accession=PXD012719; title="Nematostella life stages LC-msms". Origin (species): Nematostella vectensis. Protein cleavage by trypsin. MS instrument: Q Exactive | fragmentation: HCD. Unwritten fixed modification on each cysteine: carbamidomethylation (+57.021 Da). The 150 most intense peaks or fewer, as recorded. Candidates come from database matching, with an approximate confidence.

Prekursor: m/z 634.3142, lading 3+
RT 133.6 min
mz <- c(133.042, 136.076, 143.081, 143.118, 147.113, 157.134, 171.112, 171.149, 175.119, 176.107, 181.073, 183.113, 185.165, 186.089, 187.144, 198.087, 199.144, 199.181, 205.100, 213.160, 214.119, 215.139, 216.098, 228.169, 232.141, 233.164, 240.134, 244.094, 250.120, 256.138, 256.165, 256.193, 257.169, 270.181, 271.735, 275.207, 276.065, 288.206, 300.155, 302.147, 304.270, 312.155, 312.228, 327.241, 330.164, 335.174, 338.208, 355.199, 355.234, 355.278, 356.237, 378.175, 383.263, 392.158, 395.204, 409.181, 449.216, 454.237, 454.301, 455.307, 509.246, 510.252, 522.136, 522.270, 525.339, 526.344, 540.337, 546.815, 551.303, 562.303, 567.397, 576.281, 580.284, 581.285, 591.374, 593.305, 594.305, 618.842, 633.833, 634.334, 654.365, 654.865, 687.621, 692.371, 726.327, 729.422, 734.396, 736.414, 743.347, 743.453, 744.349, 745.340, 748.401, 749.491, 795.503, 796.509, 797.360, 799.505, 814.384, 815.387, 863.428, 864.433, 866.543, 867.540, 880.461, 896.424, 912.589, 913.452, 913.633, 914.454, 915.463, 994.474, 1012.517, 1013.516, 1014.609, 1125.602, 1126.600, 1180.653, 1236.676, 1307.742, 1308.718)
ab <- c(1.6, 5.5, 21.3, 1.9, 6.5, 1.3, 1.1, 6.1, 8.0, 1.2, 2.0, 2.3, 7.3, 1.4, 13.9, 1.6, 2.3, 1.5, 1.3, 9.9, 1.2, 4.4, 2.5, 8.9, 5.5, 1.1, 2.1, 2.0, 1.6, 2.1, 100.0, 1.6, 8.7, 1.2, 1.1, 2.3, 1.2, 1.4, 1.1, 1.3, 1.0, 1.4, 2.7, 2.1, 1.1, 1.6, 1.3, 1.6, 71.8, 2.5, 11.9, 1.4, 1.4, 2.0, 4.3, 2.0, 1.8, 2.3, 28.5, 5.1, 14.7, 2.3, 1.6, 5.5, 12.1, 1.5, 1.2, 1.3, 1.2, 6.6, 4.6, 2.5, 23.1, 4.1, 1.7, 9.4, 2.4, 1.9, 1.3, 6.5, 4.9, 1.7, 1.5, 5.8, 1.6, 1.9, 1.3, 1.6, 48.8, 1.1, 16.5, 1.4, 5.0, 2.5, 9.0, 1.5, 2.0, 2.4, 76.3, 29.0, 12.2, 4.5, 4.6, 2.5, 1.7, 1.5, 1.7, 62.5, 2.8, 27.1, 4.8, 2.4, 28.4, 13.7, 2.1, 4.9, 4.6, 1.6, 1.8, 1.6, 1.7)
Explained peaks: 147.113 y_1 | 181.073 b_1 | 335.174 y_3 | 395.204 b_7-NH3++ | 409.181 b_3 | 449.216 y_4 | 454.237 b_8++ | 522.270 b_4 | 562.303 y_5 | 593.305 b_5 | 594.305 b_5 M+1 | 692.371 b_6 | 748.401 y_7 | 863.428 y_8 | 864.433 y_8 M+1 | 994.474 y_9
Possible peptides:
1) (+43.01)-HLDLAVNTMDSVLNGMK [40%]
Neutral mass: 1899.921 Da